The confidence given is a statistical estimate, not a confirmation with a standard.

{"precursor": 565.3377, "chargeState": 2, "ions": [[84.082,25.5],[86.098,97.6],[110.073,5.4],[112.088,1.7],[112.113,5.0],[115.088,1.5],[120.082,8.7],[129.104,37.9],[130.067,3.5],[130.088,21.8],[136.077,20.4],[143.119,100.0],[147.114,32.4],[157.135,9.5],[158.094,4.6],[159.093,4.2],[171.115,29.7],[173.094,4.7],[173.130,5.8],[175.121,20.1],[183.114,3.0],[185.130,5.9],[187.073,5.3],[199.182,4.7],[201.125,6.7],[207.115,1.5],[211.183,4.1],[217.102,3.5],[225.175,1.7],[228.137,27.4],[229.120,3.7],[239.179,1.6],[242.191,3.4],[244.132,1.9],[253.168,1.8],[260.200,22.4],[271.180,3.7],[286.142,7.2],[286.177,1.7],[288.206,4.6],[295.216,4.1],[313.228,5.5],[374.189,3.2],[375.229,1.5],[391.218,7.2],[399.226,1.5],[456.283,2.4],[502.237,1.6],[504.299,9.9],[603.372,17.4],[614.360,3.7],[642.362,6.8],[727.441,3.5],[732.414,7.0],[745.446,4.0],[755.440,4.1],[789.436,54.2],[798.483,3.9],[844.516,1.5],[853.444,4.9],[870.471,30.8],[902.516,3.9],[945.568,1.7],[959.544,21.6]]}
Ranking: no confident match

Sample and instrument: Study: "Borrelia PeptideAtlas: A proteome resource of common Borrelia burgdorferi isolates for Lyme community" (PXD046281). Biological source: Borreliella burgdorferi. Recorded for this sample: strain: B31; time: stationary phase; method: Q Exactive.